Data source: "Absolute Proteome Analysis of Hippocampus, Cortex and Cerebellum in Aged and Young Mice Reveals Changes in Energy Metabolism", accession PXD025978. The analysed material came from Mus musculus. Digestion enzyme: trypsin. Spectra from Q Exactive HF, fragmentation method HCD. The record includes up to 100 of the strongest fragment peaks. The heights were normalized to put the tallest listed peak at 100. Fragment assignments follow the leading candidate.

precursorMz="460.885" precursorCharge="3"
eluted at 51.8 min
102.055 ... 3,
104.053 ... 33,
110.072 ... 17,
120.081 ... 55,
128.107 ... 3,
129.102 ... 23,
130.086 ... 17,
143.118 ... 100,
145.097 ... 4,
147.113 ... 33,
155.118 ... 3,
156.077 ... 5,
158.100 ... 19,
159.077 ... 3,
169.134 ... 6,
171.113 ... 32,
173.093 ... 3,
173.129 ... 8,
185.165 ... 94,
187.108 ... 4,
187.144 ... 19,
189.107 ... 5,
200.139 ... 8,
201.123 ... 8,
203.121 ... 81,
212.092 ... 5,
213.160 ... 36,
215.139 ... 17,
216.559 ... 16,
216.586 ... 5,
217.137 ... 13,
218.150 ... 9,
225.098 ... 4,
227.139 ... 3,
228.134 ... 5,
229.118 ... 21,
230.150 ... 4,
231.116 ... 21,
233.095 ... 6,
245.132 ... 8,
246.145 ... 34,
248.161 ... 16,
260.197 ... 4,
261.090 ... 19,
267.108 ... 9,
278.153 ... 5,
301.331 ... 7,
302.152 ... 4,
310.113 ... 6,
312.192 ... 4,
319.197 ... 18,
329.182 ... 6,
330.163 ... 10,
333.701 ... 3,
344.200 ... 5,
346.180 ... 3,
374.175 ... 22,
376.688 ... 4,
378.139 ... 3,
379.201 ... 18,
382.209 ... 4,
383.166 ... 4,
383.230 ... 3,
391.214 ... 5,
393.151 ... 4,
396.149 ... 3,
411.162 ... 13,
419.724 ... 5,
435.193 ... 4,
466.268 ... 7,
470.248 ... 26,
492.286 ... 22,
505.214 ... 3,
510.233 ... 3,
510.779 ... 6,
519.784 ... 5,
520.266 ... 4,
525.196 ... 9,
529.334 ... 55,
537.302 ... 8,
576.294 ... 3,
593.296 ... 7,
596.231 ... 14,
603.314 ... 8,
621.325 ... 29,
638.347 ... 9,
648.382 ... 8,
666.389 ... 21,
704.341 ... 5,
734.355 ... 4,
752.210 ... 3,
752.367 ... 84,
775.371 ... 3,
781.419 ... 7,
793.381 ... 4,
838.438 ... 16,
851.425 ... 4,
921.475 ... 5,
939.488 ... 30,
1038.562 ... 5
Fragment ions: {"102.055": "immonium E", "110.072": "immonium H", "120.081": "immonium F", "129.102": "y1-H2O", "130.086": "y1-NH3", "147.113": "y1", "200.139": "y2-H2O", "201.123": "y2-NH3", "218.150": "y2", "267.108": "b2", "319.197": "y3", "378.139": "b3-H2O", "396.149": "b3", "419.724": "y8-H2O²⁺", "466.268": "y4", "525.196": "b4", "537.302": "y5", "596.231": "b5", "621.325": "y6-NH3", "638.347": "y6", "838.438": "y8-H2O"}
Best candidate: HEEEAFTAFTAK (secure)
Formula: C62H89N15O21
Calculated mass: 1379.6357 Da
Explained intensity: 21%
Species: Mus musculus
Observed mass: 1379.633 Da
Residues the ladder does not order: H1-E2